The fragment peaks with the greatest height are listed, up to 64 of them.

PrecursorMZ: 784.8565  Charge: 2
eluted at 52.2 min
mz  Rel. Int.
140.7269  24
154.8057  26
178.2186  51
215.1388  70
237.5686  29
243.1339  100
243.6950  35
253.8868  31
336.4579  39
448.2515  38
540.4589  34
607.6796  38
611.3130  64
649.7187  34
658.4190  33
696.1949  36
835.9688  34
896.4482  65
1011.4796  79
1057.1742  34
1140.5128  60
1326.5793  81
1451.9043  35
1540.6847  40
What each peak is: 448.25 [y4]; 611.31 [y5 +Y]; 896.45 [y8 +GDL]; 1011.48 [y9 +D]; 1140.51 [y10 +E]; 1326.58 [y12 +AD]; 243.13 [b2 +IE]; 215.14 [a2]
Possible identities: {"IEADEDGDLYVSSR": "90%"}
Mods: none
Molecular formula: C65H101N17O28
Theoretical neutral mass: 1567.7002 Da
Intensity explained: 50%
Bond coverage: 6 of 13
Organism: Flavobacterium johnsoniae
Precursor neutral mass: 1567.698 Da
Order taken from the database: I1-E2, A3-D4, G7-L9, V11-R14

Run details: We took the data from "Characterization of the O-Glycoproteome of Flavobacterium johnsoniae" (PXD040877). organism=Flavobacterium johnsoniae UW101. Sample conditions: strain: UW101; extract: SDS-PAGE gel bands, trypsin digest. Digest: trypsin. The mass spectrometer was Orbitrap Fusion Lumos.